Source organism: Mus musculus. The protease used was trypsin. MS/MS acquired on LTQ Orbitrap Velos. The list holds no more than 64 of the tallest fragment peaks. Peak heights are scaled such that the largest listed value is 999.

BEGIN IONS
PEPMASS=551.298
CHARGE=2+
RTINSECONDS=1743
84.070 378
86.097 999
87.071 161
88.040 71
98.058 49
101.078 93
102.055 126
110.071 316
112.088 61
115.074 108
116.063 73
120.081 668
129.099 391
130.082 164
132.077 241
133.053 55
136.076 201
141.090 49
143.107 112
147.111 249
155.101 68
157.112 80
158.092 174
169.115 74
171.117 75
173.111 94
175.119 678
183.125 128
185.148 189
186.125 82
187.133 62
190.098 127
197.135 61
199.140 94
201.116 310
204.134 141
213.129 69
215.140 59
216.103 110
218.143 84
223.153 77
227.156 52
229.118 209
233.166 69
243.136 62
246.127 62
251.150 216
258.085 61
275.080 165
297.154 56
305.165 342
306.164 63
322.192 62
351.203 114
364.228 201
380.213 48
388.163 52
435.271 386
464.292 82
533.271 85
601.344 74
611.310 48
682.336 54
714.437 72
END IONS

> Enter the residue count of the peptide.
9 amino acid residues.

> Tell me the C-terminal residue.
Lysine, i.e. K.

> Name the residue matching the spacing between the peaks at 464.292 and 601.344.
Observed 137.052, residue mass 137.059, matched to histidine (H).

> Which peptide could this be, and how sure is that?
NC(cam)ILHLFGK (high)

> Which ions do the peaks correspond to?
imm. L/I 86.10, imm. F 120.08, imm. H 110.07, y1 147.11, b2 275.08, y2 204.13, y3 351.20, y2-H2O 186.13, y4 464.29, y5 601.34, y6 714.44, b3 388.16

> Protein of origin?
Medium-wave-sensitive opsin 1 (Opn1mw, O35599), residues 326 to 334.